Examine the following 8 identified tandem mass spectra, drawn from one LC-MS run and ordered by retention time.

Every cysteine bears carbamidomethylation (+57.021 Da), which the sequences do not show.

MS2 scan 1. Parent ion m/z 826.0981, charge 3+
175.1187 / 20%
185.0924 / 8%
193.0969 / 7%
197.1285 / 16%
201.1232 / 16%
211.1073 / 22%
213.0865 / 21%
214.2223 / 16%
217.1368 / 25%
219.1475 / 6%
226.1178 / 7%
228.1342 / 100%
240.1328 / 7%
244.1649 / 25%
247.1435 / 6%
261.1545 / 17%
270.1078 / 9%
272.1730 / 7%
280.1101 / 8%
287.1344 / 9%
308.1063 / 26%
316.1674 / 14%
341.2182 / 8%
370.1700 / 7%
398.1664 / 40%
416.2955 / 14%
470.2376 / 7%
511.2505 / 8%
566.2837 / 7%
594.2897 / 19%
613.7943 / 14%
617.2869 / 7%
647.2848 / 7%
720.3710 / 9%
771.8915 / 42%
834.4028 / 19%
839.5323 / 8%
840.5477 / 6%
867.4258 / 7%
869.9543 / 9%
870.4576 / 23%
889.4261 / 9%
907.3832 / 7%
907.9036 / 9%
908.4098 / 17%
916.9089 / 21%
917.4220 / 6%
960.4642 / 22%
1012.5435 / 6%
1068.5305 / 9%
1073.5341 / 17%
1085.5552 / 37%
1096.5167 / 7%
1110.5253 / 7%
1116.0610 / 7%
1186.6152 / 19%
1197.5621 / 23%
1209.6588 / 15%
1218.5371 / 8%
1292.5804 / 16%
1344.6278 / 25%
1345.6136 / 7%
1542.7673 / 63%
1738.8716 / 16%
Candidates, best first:
1. VQLPDGQPVPCVLLANKCDQPK (prob. 90%)
Chemical formula: C107H178N30O33S2
Cleavages seen: 10 of 21
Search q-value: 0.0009
Precursor neutral mass: 2475.272 Da
Labelled peaks: 211.1073 [b2-NH3]; 228.1342 [b2]; 244.1649 [y2]; 270.1078 [int PDG]; 341.2182 [b3]; 398.1664 [int PDGQ]; 594.2897 [int PDGQPV]; 647.2848 [y5]; 720.3710 [b7-H2O]; 771.8915 [y13²⁺]; 869.9543 [y15²⁺]; 889.4261 [y7]; 960.4642 [y8]; 1068.5305 [y19²⁺]; 1073.5341 [y9]; 1116.0610 [y20-H2O²⁺]; 1186.6152 [y10]; 1542.7673 [y13]; 1738.8716 [y15]

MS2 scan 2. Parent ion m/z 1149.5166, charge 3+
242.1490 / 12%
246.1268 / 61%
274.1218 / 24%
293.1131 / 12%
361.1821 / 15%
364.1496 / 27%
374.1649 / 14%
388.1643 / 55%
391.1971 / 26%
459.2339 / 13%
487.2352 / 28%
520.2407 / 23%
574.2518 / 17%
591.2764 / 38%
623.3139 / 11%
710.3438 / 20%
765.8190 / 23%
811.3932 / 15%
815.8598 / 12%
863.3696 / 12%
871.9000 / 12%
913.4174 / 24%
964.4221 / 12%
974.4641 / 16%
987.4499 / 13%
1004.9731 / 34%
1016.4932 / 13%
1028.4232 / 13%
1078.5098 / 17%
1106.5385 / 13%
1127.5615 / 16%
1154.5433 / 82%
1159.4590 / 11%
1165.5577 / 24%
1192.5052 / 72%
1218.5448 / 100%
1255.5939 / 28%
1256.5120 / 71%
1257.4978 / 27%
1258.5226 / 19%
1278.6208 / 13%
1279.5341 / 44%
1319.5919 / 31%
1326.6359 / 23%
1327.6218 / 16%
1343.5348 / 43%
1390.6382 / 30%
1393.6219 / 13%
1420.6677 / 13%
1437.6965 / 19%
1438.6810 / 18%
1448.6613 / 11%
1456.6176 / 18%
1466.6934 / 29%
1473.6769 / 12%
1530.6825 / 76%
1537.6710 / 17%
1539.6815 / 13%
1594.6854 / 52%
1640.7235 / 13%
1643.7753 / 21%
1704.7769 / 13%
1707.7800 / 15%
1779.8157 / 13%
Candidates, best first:
1. CINVYCQFNHGHVLTFLSPMTSGCVDM[Oxidation]SR (prob. 85%)
Chemical formula: C146H224N42O45S5
Cleavages seen: 11 of 28
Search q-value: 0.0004
Precursor neutral mass: 3445.528 Da
Labelled peaks: 246.1268 [a2]; 274.1218 [b2]; 388.1643 [b3]; 487.2352 [b4]; 765.8190 [b12²⁺]; 863.3696 [b14-NH3²⁺]; 871.9000 [b14²⁺]; 913.4174 [b15-H2O²⁺]; 964.4221 [y9-CH4SO]; 987.4499 [b16-NH3²⁺]; 1028.4232 [y9]; 1159.4590 [y10]; 1192.5052 [y11-CH4SO]; 1256.5120 [y11]; 1343.5348 [y12]; 1456.6176 [y13]; 1643.7753 [y28²⁺]

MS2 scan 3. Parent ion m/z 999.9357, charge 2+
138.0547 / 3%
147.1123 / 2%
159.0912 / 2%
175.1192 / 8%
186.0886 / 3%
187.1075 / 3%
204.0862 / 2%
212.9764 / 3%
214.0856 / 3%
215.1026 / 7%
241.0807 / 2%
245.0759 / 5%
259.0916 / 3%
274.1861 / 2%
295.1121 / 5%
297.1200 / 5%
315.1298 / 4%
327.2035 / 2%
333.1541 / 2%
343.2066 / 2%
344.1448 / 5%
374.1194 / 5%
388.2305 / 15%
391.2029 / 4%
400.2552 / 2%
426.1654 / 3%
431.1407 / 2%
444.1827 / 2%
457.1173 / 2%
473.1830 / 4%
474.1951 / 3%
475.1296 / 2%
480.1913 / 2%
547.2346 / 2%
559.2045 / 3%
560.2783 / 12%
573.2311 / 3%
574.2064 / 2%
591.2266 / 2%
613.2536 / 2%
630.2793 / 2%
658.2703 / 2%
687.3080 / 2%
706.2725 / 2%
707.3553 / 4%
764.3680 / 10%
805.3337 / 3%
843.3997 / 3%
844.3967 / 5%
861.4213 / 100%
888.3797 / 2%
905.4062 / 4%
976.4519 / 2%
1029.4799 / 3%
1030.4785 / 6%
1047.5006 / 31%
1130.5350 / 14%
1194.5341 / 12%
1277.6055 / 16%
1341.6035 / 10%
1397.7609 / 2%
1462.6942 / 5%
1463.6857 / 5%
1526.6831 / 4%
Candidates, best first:
1. VDEEGQFM[Oxidation]WPGFGDNVR (prob. 99%)
Chemical formula: C88H123N23O29S
Cleavages seen: 12 of 16
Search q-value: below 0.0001
Precursor neutral mass: 1997.857 Da
Labelled peaks: 159.0912 [imm. W]; 175.1192 [y1]; 186.0886 [int GQ]; 187.1075 [a2]; 215.1026 [b2]; 241.0807 [int EE-H2O]; 245.0759 [int DE]; 259.0916 [int EE]; 274.1861 [y2]; 295.1121 [int FM[Oxidation]]; 297.1200 [int EGQ-H2O]; 315.1298 [int EGQ]; 333.1541 [int GQF]; 344.1448 [b3]; 374.1194 [int DEE]; 388.2305 [y3]; 431.1407 [int DEEG]; 473.1830 [b4]; 474.1951 [int PGFGD]; 480.1913 [int GQFM[Oxidation]]; 560.2783 [y5]; 658.2703 [b6]; 764.3680 [y7]; 805.3337 [b7]; 844.3967 [y8-NH3]; 861.4213 [y8]; 1029.4799 [y9-H2O]; 1030.4785 [y9-NH3]; 1047.5006 [y9]; 1130.5350 [y10-CH4SO]; 1194.5341 [y10]; 1277.6055 [y11-CH4SO]; 1341.6035 [y11]; 1462.6942 [y13-CH4SO]; 1463.6857 [y13-CH4SO M+1]; 1526.6831 [y13]

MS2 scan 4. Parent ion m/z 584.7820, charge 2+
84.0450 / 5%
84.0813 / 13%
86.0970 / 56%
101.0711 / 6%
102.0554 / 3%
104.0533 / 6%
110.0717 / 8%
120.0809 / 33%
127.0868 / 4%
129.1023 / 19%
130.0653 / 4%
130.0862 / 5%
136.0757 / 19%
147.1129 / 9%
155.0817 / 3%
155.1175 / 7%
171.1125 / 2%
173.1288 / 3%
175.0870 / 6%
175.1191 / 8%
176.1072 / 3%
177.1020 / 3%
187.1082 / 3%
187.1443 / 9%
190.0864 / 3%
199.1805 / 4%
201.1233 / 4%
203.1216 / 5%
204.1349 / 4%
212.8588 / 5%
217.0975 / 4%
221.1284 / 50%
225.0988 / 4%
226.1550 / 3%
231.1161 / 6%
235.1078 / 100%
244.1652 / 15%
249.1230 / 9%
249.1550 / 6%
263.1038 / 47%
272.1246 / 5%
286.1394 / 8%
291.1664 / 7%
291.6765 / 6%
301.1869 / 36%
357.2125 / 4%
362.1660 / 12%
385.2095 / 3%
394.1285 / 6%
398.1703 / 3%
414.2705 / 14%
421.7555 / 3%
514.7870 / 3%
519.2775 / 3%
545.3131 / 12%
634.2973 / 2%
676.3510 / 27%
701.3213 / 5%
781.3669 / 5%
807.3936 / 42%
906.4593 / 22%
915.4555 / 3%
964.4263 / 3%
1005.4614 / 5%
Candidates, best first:
1. DFVMMMIGPK (prob. 99%)
Chemical formula: C52H85N11O13S3
Cleavages seen: 8 of 9
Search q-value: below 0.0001
Precursor neutral mass: 1167.549 Da
Labelled peaks: 84.0813 [imm. K-NH3]; 86.0970 [imm. L/I]; 104.0533 [imm. M]; 120.0809 [imm. F]; 127.0868 [int GP-CO]; 129.1023 [y1-H2O]; 130.0862 [y1-NH3]; 147.1129 [y1]; 155.0817 [int GP]; 171.1125 [int IG]; 203.1216 [int VM-CO]; 226.1550 [y2-H2O]; 231.1161 [int VM]; 235.1078 [a2]; 244.1652 [y2]; 263.1038 [b2]; 301.1869 [y3]; 394.1285 [int MMM]; 414.2705 [y4]; 545.3131 [y5]; 676.3510 [y6]; 807.3936 [y7]; 906.4593 [y8]

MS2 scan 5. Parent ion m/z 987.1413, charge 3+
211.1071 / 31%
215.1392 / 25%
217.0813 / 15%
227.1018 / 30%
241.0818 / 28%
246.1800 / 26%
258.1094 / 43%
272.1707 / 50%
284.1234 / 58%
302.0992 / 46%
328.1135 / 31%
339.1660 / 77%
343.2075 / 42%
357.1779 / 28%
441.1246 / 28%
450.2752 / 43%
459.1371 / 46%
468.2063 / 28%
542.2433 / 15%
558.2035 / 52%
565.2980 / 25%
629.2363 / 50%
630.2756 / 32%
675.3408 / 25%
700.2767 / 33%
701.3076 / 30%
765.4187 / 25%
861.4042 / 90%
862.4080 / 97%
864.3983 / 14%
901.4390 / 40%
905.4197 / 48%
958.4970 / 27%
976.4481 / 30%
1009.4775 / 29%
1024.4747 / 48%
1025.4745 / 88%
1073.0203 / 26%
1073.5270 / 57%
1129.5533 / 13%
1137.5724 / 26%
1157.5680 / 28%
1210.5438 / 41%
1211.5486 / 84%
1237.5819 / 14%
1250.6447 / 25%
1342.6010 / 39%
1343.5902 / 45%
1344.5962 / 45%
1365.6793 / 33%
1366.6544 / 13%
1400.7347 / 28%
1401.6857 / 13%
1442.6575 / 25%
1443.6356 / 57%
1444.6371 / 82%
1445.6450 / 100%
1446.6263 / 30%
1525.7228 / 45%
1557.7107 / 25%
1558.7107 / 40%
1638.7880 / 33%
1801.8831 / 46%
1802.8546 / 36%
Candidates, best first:
1. EVQESELTEIYLCDLKEDTVDGFVK (prob. 99%)
Chemical formula: C129H203N29O48S
Cleavages seen: 15 of 24
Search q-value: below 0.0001
Precursor neutral mass: 2958.402 Da
Labelled peaks: 211.1071 [b2-H2O]; 246.1800 [y2]; 339.1660 [b3-H2O]; 357.1779 [b3]; 450.2752 [y4]; 468.2063 [b4-H2O]; 565.2980 [y5]; 765.4187 [y7]; 901.4390 [y15²⁺]; 1009.4775 [y9]; 1073.0203 [y18²⁺]; 1073.5270 [y18²⁺ M+1]; 1129.5533 [y19²⁺]; 1137.5724 [y10]; 1237.5819 [y21²⁺]; 1250.6447 [y11]; 1365.6793 [y12]; 1525.7228 [y13]; 1638.7880 [y14]; 1801.8831 [y15]

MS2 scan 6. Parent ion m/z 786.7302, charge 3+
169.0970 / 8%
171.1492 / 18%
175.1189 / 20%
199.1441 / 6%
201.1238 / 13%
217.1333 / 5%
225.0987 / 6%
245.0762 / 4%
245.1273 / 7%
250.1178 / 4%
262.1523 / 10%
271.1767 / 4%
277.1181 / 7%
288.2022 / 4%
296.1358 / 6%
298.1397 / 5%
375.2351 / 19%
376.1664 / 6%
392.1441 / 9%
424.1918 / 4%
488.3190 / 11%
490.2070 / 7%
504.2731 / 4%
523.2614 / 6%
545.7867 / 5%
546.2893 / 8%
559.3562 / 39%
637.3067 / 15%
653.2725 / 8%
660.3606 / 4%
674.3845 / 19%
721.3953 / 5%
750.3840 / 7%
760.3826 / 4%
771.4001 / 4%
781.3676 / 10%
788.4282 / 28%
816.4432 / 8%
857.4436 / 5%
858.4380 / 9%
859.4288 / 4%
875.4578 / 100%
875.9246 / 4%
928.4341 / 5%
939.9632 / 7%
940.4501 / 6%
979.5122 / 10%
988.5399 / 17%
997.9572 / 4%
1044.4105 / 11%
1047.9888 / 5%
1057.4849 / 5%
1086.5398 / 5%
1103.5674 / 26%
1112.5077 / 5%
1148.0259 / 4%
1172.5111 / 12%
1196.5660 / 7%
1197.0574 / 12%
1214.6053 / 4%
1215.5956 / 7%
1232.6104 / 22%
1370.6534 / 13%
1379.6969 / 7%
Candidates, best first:
1. VVKPFMNYFEDISNDALSIR (prob. 99%)
Chemical formula: C107H164N26O32S
Cleavages seen: 14 of 19
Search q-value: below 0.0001
Precursor neutral mass: 2357.169 Da
Labelled peaks: 171.1492 [a2]; 175.1189 [y1]; 199.1441 [b2]; 201.1238 [int IS]; 217.1333 [int PF-CO]; 245.0762 [int ED]; 245.1273 [int PF]; 271.1767 [y2-NH3]; 277.1181 [int FE]; 288.2022 [y2]; 375.2351 [y3]; 376.1664 [int PFM]; 392.1441 [int FED]; 488.3190 [y4]; 559.3562 [y5]; 653.2725 [int PFMNY]; 674.3845 [y6]; 771.4001 [y7-NH3]; 788.4282 [y7]; 816.4432 [b7]; 857.4436 [y8-H2O]; 858.4380 [y8-NH3]; 875.4578 [y8]; 979.5122 [b8]; 988.5399 [y9]; 1086.5398 [y10-NH3]; 1103.5674 [y10]; 1214.6053 [y11-H2O]; 1215.5956 [y11-NH3]; 1232.6104 [y11]; 1370.6534 [b11]

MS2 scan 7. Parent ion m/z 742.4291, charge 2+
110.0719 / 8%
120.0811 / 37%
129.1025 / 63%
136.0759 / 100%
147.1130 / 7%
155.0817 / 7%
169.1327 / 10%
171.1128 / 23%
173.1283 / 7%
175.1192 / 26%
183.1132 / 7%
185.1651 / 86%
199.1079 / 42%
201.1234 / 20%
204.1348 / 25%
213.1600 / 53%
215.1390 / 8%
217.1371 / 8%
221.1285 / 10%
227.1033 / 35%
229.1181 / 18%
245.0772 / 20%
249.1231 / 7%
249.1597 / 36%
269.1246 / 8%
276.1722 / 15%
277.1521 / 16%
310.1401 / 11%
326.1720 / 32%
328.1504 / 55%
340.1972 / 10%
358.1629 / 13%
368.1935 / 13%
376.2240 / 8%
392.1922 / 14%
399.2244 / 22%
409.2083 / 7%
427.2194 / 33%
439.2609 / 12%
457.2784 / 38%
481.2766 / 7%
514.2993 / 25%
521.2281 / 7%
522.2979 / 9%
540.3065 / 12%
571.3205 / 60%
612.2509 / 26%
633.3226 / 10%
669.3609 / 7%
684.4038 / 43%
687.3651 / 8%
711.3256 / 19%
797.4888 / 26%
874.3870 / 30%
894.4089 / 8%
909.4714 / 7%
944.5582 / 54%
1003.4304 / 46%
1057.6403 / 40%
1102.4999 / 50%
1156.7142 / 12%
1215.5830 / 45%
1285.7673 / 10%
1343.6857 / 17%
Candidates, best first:
1. TPEVLFLLGGPGVGK (prob. 99%)
Chemical formula: C70H114N16O19
Cleavages seen: 11 of 14
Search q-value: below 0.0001
Precursor neutral mass: 1482.844 Da
Labelled peaks: 120.0811 [imm. F]; 129.1025 [y1-H2O]; 147.1130 [y1]; 171.1128 [a2]; 199.1079 [b2]; 204.1348 [y2]; 269.1246 [int GGPG]; 310.1401 [b3-H2O]; 326.1720 [int PEV]; 328.1504 [b3]; 399.2244 [a4]; 409.2083 [b4-H2O]; 427.2194 [b4]; 457.2784 [y5]; 514.2993 [y6]; 522.2979 [b5-H2O]; 540.3065 [b5]; 571.3205 [y7]; 669.3609 [b6-H2O]; 684.4038 [y8]; 797.4888 [y9]; 944.5582 [y10]; 1057.6403 [y11]; 1156.7142 [y12]
Probable co-eluting peptide: VLYIDEFKLVEYVCNYR, 3+, precursor 741.71. Ions: 175.1192 [y1]; 213.1600 [b2]; 376.2240 [b3]; 711.3256 [y5]; 874.3870 [y6]; 1003.4304 [y7]; 1102.4999 [y8]; 1215.5830 [y9]; 1343.6857 [y10]

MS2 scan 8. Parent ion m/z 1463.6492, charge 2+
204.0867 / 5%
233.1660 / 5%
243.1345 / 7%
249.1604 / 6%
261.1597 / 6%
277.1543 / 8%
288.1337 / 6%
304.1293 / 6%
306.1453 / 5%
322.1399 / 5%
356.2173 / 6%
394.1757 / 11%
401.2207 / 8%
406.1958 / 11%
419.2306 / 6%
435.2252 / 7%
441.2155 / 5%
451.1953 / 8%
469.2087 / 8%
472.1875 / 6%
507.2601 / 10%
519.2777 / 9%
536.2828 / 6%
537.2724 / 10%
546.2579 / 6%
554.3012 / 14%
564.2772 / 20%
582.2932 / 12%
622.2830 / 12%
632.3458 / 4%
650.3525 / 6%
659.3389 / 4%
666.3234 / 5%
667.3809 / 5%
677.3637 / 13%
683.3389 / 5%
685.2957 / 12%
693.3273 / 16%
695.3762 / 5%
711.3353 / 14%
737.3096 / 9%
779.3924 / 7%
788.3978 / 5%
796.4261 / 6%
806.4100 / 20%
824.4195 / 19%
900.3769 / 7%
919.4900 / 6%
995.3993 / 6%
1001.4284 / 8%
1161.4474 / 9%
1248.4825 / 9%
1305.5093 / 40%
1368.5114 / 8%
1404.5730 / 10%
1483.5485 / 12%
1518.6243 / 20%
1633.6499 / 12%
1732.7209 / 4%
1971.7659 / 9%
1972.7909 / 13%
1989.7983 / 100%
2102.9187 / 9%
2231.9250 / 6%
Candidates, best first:
1. IFGTYIEIPCVDNVGSCTYDDLCSK (prob. 99%)
Chemical formula: C126H192N30O44S3
Cleavages seen: 19 of 24
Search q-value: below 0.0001
Precursor neutral mass: 2925.284 Da
Labelled peaks: 233.1660 [a2]; 243.1345 [int IE]; 249.1604 [int YI-CO]; 261.1597 [b2]; 277.1543 [int YI]; 288.1337 [int FGT-H2O]; 304.1293 [int GTY-H2O]; 306.1453 [int FGT]; 322.1399 [int GTY]; 356.2173 [int IEI]; 394.1757 [y3]; 401.2207 [b4-H2O]; 406.1958 [int YIE]; 419.2306 [b4]; 435.2252 [int GTYI]; 469.2087 [int FGTY]; 472.1875 [int PCVD]; 507.2601 [y4]; 519.2777 [int YIEI]; 554.3012 [a5]; 564.2772 [b5-H2O]; 582.2932 [b5]; 622.2830 [y5]; 667.3809 [a6]; 677.3637 [b6-H2O]; 685.2957 [int PCVDNV]; 695.3762 [b6]; 737.3096 [y6]; 796.4261 [a7]; 806.4100 [b7-H2O]; 824.4195 [b7]; 900.3769 [y7]; 919.4900 [b8-H2O]; 995.3993 [y17²⁺]; 1001.4284 [y8]; 1161.4474 [y9]; 1248.4825 [y10]; 1305.5093 [y11]; 1404.5730 [y12]; 1518.6243 [y13]; 1633.6499 [y14]; 1732.7209 [y15]; 1971.7659 [y17-H2O]; 1972.7909 [y17-NH3]; 1989.7983 [y17]; 2231.9250 [y19]

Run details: Species: Dreissena polymorpha. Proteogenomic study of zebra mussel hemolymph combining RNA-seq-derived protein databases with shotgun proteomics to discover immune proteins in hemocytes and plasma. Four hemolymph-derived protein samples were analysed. The proteins underwent trypsin digestion. Instrument: Q Exactive.